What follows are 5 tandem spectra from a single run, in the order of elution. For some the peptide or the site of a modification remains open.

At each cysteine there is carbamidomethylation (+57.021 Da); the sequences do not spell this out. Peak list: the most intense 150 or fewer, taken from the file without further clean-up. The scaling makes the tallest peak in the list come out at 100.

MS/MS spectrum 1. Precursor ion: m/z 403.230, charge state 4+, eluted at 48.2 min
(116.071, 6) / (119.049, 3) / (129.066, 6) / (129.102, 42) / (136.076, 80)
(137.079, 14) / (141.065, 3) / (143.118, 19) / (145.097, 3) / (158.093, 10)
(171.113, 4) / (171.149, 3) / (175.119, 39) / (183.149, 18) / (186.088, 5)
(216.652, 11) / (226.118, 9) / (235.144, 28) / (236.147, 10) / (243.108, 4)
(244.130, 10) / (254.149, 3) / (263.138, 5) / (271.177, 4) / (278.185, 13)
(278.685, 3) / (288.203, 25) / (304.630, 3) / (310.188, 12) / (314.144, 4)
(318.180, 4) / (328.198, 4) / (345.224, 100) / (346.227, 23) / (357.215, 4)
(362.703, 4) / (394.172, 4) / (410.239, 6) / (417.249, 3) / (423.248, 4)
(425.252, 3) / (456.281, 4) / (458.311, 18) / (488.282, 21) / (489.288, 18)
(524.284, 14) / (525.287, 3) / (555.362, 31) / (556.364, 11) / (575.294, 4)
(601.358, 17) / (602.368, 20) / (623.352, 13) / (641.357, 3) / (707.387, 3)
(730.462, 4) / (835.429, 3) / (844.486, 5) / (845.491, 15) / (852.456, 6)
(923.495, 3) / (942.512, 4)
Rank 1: EGLKNVTAGANPIGIR
Reliability: strong
Mods: none
Molecular formula: C69H120N22O22
Bond coverage: 6 of 15
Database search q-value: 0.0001
Stretches of unproven order: E1-V6, T7-N11
Explained peaks:
* 129.066 = int AG
* 143.118 = int GL-CO
* 158.093 = y1-NH3
* 171.113 = int GL
* 175.119 = y1
* 186.088 = int AN
* 243.108 = int GAN
* 263.138 = b5-NH3^2
* 271.177 = y2-NH3
* 278.185 = y5^2
* 278.685 = y5^2 isotope
* 288.203 = y2
* 314.144 = int AGAN
* 328.198 = y3-NH3
* 345.224 = y3
* 346.227 = y3 isotope
* 362.703 = b7-H2O^2
* 410.239 = b4-H2O
* 458.311 = y4
* 524.284 = b5-H2O
* 525.287 = b5-H2O isotope
* 555.362 = y5
* 556.364 = y5 isotope
* 623.352 = b6-H2O
* 641.357 = b6
* 852.456 = b9-H2O
* 923.495 = b10-H2O

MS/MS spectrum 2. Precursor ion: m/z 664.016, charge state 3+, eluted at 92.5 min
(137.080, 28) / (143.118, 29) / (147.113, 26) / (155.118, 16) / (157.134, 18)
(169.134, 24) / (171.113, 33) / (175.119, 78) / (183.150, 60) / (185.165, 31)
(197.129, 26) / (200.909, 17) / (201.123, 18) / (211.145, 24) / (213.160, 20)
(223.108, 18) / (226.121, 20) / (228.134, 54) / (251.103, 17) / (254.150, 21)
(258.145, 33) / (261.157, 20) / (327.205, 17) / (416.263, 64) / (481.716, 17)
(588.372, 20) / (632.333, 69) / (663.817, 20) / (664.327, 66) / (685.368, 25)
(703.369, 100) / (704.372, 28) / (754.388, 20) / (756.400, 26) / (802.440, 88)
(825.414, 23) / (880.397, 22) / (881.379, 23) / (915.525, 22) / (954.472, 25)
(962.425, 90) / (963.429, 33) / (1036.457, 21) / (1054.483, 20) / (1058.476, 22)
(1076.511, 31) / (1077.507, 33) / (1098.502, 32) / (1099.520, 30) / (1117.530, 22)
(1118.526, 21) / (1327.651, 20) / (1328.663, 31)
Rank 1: DFKNDNLDILVATDVAAR
Reliability: strong
Mods: none
Molecular formula: C86H140N24O30
Bond coverage: 7 of 17
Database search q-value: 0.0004
Stretches of unproven order: D1-D8, T13-D14, V15-A17
Explained peaks:
* 175.119 = y1
* 416.263 = y4
* 481.716 = b8^2
* 632.333 = y6
* 685.368 = y7-H2O
* 703.369 = y7
* 704.372 = y7 isotope
* 802.440 = y8
* 915.525 = y9
* 962.425 = b8
* 963.429 = b8 isotope
* 1058.476 = b9-NH3

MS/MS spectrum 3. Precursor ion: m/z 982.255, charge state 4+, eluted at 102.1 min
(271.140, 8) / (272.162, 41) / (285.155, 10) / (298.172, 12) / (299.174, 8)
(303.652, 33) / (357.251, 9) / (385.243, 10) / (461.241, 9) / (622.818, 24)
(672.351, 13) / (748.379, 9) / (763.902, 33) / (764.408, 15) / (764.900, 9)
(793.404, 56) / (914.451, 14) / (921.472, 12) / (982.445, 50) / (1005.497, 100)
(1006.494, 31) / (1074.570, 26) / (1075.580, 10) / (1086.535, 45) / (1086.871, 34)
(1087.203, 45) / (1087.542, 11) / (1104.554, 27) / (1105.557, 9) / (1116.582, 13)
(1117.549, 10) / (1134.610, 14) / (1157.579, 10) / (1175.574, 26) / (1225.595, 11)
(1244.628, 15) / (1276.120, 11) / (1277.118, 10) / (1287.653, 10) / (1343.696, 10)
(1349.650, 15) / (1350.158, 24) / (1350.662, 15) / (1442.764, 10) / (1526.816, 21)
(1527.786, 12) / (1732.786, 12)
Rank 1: LSALQGVPVTYVFTHDSIAVGEDGPTHEPIEHLAGLR
Reliability: strong
Mods: none
Molecular formula: C176H273N47O55
Bond coverage: 9 of 36
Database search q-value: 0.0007
Stretches of unproven order: L1-A3, Q5-V7, P8-V12, H15-V20, G21-D23, G24-H27, E28-R37
Explained peaks:
* 272.162 = b3
* 285.155 = int QGV
* 298.172 = int PVT
* 385.243 = b4
* 763.902 = y14^2
* 764.408 = y14^2 isotope
* 914.451 = y17^2
* 1086.535 = y30^3
* 1086.871 = y30^3 isotope
* 1087.203 = y30^3 2nd isotope
* 1087.542 = y30^3 3rd isotope
* 1134.610 = y10
* 1225.595 = y23^2
* 1276.120 = y24^2
* 1349.650 = y25^2
* 1350.158 = y25^2 isotope
* 1350.662 = y25^2 2nd isotope
* 1526.816 = y14
Another precursor seems to contribute: RALAQAGFDSVQVVEAQAVPDPDFSTVK [z=3] - y7 793.404, y10 1104.554, b12 1244.628, b13 1343.696, b14 1442.764

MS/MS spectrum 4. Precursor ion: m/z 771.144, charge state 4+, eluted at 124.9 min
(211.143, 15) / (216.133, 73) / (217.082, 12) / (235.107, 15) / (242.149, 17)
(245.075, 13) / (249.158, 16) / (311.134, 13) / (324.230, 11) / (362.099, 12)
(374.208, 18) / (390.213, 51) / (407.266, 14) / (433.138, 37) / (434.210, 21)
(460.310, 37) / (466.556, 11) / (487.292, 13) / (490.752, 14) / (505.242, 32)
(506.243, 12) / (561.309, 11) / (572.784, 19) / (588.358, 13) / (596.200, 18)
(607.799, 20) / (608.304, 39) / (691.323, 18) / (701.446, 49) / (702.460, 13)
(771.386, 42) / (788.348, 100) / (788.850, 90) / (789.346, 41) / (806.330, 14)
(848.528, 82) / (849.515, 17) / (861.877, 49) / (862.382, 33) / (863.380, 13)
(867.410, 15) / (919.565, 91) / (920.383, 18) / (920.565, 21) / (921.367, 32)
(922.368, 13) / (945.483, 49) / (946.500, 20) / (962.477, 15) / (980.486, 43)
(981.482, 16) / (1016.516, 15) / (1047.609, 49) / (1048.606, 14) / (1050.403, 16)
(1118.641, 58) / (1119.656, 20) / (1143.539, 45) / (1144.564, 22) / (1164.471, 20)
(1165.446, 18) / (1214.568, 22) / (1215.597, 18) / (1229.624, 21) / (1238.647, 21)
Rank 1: YIHSHQTLYAMDDFLQAQAFLQTIVK
Reliability: strong
Mods: none
Molecular formula: C142H213N35O40S
Bond coverage: 13 of 25
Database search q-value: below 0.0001
Stretches of unproven order: Y1-T7, M11-D13, L15-Q16, T23-K26
Explained peaks:
* 235.107 = int YA
* 242.149 = int LQ
* 249.158 = a2
* 362.099 = int MDD
* 433.138 = int AMDD
* 434.210 = b7^2
* 460.310 = y4
* 490.752 = b8^2
* 588.358 = y5
* 607.799 = b10^2
* 701.446 = y6
* 788.348 = b13^2
* 788.850 = b13^2 isotope
* 789.346 = b13^2 2nd isotope
* 848.528 = y7
* 861.877 = b14^2
* 862.382 = b14^2 isotope
* 867.410 = b7
* 919.565 = y8
* 920.565 = y8 isotope
* 962.477 = b8-H2O
* 980.486 = b8
* 981.482 = b8 isotope
* 1047.609 = y9
* 1048.606 = y9 isotope
* 1118.641 = y10
* 1143.539 = b9
* 1214.568 = b10

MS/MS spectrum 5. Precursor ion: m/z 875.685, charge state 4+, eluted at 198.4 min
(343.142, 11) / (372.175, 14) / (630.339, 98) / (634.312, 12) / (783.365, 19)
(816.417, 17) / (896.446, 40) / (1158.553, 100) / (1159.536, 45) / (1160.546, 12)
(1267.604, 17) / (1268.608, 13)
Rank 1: DGREPLDLLEELEEVLGIASYPMNWPIGMGR
Reliability: weak
Explained peaks:
* 343.142 = int PMN
* 372.175 = int LEE
* 630.339 = y6
* 634.312 = b11^2
* 783.365 = b7
* 816.417 = y7
* 896.446 = b8
* 1158.553 = y10
* 1267.604 = b11
* 1268.608 = b11 isotope

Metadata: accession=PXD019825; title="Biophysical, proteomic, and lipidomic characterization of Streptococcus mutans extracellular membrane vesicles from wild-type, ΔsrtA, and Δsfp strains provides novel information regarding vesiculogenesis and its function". Material from Streptococcus mutans serotype C was analysed. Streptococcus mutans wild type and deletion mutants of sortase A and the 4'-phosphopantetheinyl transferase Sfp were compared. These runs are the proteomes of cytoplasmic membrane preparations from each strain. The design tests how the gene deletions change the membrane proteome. Digestion protease: trypsin. Tandem mass spectra were obtained on Q Exactive HF.